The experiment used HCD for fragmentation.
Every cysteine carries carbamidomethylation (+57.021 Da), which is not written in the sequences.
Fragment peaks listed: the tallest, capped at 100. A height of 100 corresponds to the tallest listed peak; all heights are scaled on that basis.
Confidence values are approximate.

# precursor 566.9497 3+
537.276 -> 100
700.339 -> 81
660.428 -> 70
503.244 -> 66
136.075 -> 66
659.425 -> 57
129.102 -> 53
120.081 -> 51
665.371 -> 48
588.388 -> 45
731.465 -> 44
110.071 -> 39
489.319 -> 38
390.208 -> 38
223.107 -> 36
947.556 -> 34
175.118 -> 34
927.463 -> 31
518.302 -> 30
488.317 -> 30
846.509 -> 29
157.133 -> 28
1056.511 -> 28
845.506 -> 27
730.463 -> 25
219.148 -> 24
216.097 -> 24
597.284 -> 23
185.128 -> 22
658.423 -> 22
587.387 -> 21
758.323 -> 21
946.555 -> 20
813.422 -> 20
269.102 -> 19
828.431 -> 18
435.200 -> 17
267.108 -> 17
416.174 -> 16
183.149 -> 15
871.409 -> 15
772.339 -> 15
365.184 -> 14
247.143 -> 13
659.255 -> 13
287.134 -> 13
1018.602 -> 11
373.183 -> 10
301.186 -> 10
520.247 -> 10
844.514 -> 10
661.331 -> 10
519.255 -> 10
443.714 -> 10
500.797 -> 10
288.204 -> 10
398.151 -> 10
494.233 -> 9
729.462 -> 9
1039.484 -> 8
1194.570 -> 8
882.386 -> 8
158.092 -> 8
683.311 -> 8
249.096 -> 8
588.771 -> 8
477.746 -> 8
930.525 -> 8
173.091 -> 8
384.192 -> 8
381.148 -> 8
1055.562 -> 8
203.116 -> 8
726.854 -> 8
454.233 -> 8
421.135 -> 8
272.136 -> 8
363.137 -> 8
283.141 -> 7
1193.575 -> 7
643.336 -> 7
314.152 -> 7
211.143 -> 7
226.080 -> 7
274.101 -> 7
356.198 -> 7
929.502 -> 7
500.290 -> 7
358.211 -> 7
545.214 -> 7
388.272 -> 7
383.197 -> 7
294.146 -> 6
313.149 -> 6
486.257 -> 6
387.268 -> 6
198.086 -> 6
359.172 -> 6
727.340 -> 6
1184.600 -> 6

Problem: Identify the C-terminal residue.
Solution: Arginine, written R.

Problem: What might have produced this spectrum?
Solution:
1. KVFMHENLYFTNR | 99%

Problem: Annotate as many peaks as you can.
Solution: 175.118 [y1] | 390.208 [y3] | 537.276 [y4] | 700.339 [y5] | 813.422 [y6] | 927.463 [y7] | 1056.511 [y8] | 1193.575 [y9] | 597.284 [y9^2+] | 643.336 [b5] | 443.714 [b7^2+] | 158.092 [y1-NH3] | 272.136 [y2-NH3] | 373.183 [y3-NH3] | 520.247 [y4-NH3] | 683.311 [y5-NH3] | 1039.484 [y8-NH3] | 588.771 [y9-NH3^2+] | 727.340 [y11-H2O^2+] | 211.143 [b2-NH3] | 358.211 [b3-NH3] | 435.200 [b7-NH3^2+] | 363.137 [int(HEN-H2O)] | 381.148 [int(HEN)] | 398.151 [int(MHE)] | 416.174 [int(FMH)] | 494.233 [int(HENL)] | 545.214 [int(FMHE)] | 110.071 [H immonium] | 120.081 [F immonium] | 136.075 [Y immonium] | 1194.570 [y9 isotope]

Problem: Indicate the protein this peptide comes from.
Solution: DDB1- and CUL4-associated factor 4 (DCAF4, Q8WV16), residues 213 to 225.

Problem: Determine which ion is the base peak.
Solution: That's y4 at m/z 537.276, in other words the last 4 residues (FTNR), charge 1+.

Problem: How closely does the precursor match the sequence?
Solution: We calculate m/z 566.9522, so the error is -4.4 ppm.